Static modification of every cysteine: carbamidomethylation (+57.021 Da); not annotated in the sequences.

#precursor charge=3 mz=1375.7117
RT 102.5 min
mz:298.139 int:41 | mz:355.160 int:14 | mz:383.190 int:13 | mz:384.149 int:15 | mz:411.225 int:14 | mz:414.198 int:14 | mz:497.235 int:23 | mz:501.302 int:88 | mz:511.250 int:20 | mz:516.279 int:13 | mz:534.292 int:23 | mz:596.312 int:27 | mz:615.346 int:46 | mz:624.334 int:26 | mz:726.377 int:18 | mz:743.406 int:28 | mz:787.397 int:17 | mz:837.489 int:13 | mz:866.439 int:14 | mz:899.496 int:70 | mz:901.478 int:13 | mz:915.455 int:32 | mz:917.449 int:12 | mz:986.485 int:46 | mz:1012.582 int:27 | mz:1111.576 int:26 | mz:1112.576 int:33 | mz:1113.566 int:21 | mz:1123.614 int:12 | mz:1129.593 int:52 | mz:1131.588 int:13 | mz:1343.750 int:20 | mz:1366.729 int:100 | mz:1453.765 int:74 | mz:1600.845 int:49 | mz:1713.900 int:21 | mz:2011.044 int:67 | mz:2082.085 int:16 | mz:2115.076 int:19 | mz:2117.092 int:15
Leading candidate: EYKLPDGNIVPIGDQLYQAPEALFSPEQLGVQNPGLSK
Conf.: strong, 90%
Alternatives: -
Elemental formula: C187H290N46O59
Monoisotopic mass: 4124.1106 Da
Error: +0.6 ppm
Matched intensity: 80%
Precursor neutral mass: 4124.113 Da
Ions assigned:
mz:298.139 int:41 (internal APE) | mz:355.160 int:14 (internal PEQ) | mz:383.190 int:13 (internal LPDG) | mz:384.149 int:15 (internal PDGN) | mz:411.225 int:14 (internal PEAL) | mz:414.198 int:14 (internal IGDQ) | mz:497.235 int:23 (internal PDGNI) | mz:501.302 int:88 (y5) | mz:511.250 int:20 (internal PIGDQ) | mz:516.279 int:13 (b4-H2O) | mz:534.292 int:23 (b4) | mz:596.312 int:27 (unknown) | mz:615.346 int:46 (y6) | mz:624.334 int:26 (internal PIGDQL) | mz:726.377 int:18 (y7-NH3) | mz:743.406 int:28 (y7) | mz:787.397 int:17 (unknown) | mz:837.489 int:13 (unknown) | mz:866.439 int:14 (unknown) | mz:899.496 int:70 (y9) | mz:901.478 int:13 (unknown) | mz:915.455 int:32 (unknown) | mz:917.449 int:12 (unknown) | mz:986.485 int:46 (unknown) | mz:1012.582 int:27 (y10) | mz:1111.576 int:26 (b10-H2O) | mz:1112.576 int:33 (b10-NH3) | mz:1113.566 int:21 (unknown) | mz:1123.614 int:12 (y11-NH3) | mz:1129.593 int:52 (b10) | mz:1131.588 int:13 (unknown) | mz:1343.750 int:20 (unknown) | mz:1366.729 int:100 (y13) | mz:1453.765 int:74 (y14) | mz:1600.845 int:49 (y15) | mz:1713.900 int:21 (y16) | mz:2011.044 int:67 (y19) | mz:2082.085 int:16 (y20) | mz:2115.076 int:19 (b19) | mz:2117.092 int:15 (unknown)

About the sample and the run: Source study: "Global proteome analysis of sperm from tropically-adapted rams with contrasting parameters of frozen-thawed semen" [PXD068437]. Sample: Ovis aries. Conditions of this sample: strain: hair sheep. Protein cleavage by trypsin. Spectrometer: Q Exactive Plus.